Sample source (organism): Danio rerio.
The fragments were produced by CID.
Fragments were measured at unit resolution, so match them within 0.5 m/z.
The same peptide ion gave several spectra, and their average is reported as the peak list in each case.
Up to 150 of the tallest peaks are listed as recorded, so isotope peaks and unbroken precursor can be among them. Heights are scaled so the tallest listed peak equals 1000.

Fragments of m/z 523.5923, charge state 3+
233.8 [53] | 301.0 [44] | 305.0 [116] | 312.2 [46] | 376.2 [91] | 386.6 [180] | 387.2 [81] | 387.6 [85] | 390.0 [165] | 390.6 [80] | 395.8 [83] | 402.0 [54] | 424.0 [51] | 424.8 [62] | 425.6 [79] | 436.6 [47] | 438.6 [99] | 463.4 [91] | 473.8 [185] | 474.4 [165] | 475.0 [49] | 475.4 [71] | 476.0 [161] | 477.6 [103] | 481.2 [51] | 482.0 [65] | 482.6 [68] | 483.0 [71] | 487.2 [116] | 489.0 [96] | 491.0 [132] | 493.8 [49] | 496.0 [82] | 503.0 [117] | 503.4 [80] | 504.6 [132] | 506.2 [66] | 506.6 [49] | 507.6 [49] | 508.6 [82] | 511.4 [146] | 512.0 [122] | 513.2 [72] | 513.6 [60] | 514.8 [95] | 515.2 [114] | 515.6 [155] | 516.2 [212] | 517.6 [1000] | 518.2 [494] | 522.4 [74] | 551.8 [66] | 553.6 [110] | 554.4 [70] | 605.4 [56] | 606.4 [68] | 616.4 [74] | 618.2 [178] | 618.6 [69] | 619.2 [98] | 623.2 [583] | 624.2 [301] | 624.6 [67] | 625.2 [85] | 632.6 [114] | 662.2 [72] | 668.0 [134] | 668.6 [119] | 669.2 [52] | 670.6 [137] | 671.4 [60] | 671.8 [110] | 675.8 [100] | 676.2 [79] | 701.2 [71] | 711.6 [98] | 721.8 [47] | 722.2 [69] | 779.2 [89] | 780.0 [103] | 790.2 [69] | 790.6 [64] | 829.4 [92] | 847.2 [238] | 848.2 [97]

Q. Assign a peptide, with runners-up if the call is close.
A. VEFLETAGVC[Carbamidomethyl]SAASK (firm)

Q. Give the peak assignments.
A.
- y3 +ASK, 305.0
- y6 +C[Carbamidomethyl]SA, 623.2
- y7 +V, 722.2
- y8 +G, 779.2
- y8 2+, 390.0
- y9 2+ +A, 425.6
- b5, 618.2
- b7 +TA, 790.2
- b7 2+, 395.8
- b8 +G, 847.2
- b9 2+ +V, 473.8
- b10 2+ +C[Carbamidomethyl], 553.6
- b12 2+ +SA, 632.6
- b6-H2O, 701.2
- y4 or b3, 376.2
- p-H2O 3+, 517.6
- y6 isotope, 624.2
- b8 isotope, 848.2

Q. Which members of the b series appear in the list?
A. b5, b7, b8, b9, b10 and b12.

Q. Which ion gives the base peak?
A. Identity of m/z 517.6: p-H2O 3+ - the whole peptide after loss of water.

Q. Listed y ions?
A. y3, y6, y7, y8 and y9.